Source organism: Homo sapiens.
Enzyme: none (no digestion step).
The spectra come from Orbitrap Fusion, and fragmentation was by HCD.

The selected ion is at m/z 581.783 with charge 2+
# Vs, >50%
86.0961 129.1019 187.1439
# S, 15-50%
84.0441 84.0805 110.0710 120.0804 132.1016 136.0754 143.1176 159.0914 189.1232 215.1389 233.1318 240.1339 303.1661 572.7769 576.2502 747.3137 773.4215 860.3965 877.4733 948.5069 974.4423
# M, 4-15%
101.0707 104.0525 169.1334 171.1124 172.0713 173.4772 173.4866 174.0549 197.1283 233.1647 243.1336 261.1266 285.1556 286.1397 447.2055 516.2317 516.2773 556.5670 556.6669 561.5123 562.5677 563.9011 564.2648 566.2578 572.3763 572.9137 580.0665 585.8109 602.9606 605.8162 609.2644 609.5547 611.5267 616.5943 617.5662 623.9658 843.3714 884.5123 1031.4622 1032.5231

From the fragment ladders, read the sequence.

Precursor (2+) at m/z 581.783: neutral mass 1161.551 Da.

The y-ion series, read from the C-terminus, with a start of 19.018 (water plus a proton):
y1 132.1016: +113.0838 = L/I
y2 189.1232: +57.0216 = G
y3 303.1661: +114.0429 = N
Delta (MH+ - last y): 859.39 = an open gap

b ions in order from the N-terminus, measured from a proton (1.007):
b2 261.1266: +260.1193 = a gap consistent with L/I + M(+15.99), or P + Y
b3 447.2055: +186.0789 = W
b4 576.2502: +129.0447 = E
b6 747.3137: +171.0635 = a gap consistent with G + N
b7 860.3965: +113.0828 = L/I
b8 974.4423: +114.0458 = N
b9 1031.4622: +57.0199 = G
Remainder from the last b ion to MH+ minus water: 113.09 = L/I

Together the steps give [gap 260.1193]WE[gap 171.0635]LNGL, with each open stretch written as its mass. I and L are not distinguished.

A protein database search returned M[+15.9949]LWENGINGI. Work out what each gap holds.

M[+15.9949]L weighs 260.119, for the gap of 260.1193.
NG weighs 171.064, for the gap of 171.0635.
Its calculated mass is 1161.549 Da, and the precursor gives 1161.551.

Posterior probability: 99%
Annotated peaks: 86.0961 is immonium L/I; 572.7769 is precursor-H2O 2+; 132.1016 is y1; 189.1232 is y2; 860.3965 is b7; 974.4423 is b8; 747.3137 is b6; 159.0914 is immonium W; 303.1661 is y3; 233.1318 is a2; 84.0441 is immonium E-H2O; 576.2502 is b4; 447.2055 is b3; 285.1556 is y3-H2O; 286.1397 is y3-NH3; 261.1266 is b2; 1031.4622 is b9; 171.1124 is y2-H2O; 197.1283 is b2-CH4SO; 104.0525 is immonium M; 843.3714 is b7-NH3